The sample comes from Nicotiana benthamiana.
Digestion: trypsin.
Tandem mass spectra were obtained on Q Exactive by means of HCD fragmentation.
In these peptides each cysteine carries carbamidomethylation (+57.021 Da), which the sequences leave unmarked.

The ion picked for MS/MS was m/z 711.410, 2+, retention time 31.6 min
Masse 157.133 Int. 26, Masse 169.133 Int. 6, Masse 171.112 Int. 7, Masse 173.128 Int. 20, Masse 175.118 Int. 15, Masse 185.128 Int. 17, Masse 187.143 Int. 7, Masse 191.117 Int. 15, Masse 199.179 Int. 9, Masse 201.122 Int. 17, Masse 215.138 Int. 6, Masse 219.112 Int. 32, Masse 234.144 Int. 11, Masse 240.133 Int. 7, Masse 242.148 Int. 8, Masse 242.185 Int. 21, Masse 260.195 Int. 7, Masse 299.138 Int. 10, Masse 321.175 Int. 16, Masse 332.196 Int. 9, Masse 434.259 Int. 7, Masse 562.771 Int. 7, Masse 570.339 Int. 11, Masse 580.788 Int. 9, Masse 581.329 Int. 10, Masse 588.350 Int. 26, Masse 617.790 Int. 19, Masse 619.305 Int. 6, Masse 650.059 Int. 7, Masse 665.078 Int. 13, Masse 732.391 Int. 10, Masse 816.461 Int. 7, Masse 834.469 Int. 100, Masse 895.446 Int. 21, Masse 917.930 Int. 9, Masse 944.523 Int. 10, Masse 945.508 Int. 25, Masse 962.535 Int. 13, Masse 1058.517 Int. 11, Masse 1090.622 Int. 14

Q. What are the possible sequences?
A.
- AFLKQPGVFLSSK (prob. 0.99)

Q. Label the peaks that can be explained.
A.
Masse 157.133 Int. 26 [?], Masse 169.133 Int. 6 [?], Masse 171.112 Int. 7 [?], Masse 173.128 Int. 20 [internal LS-CO], Masse 175.118 Int. 15 [?], Masse 185.128 Int. 17 [?], Masse 187.143 Int. 7 [?], Masse 191.117 Int. 15 [a2], Masse 199.179 Int. 9 [?], Masse 201.122 Int. 17 [internal LS], Masse 215.138 Int. 6 [?], Masse 219.112 Int. 32 [b2], Masse 234.144 Int. 11 [y2], Masse 240.133 Int. 7 [?], Masse 242.148 Int. 8 [?], Masse 242.185 Int. 21 [internal LK], Masse 260.195 Int. 7 [?], Masse 299.138 Int. 10 [?], Masse 321.175 Int. 16 [y3], Masse 332.196 Int. 9 [b3], Masse 434.259 Int. 7 [y4], Masse 562.771 Int. 7 [?], Masse 570.339 Int. 11 [b5-H2O], Masse 580.788 Int. 9 [?], Masse 581.329 Int. 10 [y5], Masse 588.350 Int. 26 [b5], Masse 617.790 Int. 19 [?], Masse 619.305 Int. 6 [?], Masse 650.059 Int. 7 [?], Masse 665.078 Int. 13 [?], Masse 732.391 Int. 10 [?], Masse 816.461 Int. 7 [y8-H2O], Masse 834.469 Int. 100 [y8], Masse 895.446 Int. 21 [?], Masse 917.930 Int. 9 [?], Masse 944.523 Int. 10 [y9-H2O], Masse 945.508 Int. 25 [y9-NH3], Masse 962.535 Int. 13 [y9], Masse 1058.517 Int. 11 [?], Masse 1090.622 Int. 14 [y10]

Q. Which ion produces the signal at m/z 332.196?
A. m/z 332.196: b3, the first 3 residues (AFL), charge 1+.